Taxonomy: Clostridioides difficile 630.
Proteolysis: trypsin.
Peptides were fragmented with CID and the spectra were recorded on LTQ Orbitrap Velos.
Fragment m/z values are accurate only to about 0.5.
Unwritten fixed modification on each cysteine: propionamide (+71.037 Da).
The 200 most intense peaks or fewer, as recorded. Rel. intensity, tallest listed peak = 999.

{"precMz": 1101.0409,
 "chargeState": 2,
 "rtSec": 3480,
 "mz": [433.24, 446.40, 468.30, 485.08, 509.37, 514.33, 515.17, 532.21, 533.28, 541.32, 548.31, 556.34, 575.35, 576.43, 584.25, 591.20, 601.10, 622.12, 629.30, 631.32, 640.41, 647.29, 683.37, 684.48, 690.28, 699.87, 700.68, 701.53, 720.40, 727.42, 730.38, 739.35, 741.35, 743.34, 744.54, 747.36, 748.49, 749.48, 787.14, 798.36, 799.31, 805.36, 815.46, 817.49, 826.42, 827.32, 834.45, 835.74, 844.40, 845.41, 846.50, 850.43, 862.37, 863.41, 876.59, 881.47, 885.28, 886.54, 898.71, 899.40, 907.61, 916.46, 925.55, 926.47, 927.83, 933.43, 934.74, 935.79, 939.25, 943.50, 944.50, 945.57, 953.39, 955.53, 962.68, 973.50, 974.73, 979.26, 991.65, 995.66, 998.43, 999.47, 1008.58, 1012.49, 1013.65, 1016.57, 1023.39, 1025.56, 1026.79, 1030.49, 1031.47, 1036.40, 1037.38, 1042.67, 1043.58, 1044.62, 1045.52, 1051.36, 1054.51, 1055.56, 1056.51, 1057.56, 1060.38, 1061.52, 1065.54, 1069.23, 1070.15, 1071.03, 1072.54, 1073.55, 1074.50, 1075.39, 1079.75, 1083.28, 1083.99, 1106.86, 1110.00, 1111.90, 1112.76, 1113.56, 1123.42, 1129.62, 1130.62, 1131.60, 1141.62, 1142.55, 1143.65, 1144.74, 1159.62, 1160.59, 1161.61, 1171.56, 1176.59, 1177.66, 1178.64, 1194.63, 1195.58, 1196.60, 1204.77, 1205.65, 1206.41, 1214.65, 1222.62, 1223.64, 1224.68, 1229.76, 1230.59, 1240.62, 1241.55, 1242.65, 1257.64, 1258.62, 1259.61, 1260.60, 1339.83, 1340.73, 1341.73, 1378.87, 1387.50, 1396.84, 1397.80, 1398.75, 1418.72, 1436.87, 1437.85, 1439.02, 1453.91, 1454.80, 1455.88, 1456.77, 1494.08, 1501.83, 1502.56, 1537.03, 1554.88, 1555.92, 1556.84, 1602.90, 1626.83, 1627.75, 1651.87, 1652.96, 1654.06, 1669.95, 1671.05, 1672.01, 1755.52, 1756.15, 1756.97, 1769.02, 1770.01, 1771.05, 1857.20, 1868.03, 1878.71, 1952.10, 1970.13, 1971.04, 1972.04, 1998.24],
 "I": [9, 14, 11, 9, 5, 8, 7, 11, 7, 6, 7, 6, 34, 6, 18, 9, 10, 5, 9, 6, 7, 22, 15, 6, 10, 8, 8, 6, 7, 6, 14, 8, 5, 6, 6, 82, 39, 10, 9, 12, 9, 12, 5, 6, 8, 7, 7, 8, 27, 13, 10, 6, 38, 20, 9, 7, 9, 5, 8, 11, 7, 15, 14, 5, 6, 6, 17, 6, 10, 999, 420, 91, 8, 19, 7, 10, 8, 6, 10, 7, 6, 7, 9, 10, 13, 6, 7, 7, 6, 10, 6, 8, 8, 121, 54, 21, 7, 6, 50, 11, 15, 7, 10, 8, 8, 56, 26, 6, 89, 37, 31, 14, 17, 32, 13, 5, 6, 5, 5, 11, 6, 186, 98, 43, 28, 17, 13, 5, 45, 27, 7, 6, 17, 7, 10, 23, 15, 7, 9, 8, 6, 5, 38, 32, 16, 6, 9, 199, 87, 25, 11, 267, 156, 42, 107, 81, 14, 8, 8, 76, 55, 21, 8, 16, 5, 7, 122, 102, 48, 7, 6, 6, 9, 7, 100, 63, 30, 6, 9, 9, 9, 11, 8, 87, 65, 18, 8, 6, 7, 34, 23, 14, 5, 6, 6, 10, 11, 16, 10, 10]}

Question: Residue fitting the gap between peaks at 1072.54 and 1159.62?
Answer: Subtraction gives 87.08, which matches the residue mass of serine (S) (87.03).

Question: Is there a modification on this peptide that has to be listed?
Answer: Yes. On the peptide: oxidation on M2.

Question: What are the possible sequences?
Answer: GM(ox)EVVDTGGPISVPVGDETLGR
Chance of being right: 0.99

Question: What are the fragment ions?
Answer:
575.35 → y5
576.43 → y5 iso1
647.29 → b6
747.36 → y7
844.40 → b9-18
845.41 → b9-18 iso1
862.37 → b9
863.41 → b9 iso1
943.50 → y9
944.50 → y9 iso1
1042.67 → y10
1043.58 → y10 iso1
1054.51 → b11-18
1055.56 → b11-18 iso1
1072.54 → b11
1073.55 → b11 iso1
1129.62 → y11
1130.62 → y11 iso1
1141.62 → b12-18
1142.55 → b12-18 iso1
1159.62 → b12
1160.59 → b12 iso1
1240.62 → b13-18
1241.55 → b13-18 iso1
1258.62 → b13
1259.61 → b13 iso1
1339.83 → y13
1340.73 → y13 iso1
1396.84 → y14
1397.80 → y14 iso1
1453.91 → y15
1454.80 → b15
1455.88 → b15 iso1
1554.88 → y16
1555.92 → y16 iso1
1669.95 → y17
1671.05 → y17 iso1
1769.02 → y18
1770.01 → y18 iso1

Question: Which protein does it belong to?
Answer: ATP synthase subunit beta (atpD, Q180W5), residues 68 to 89.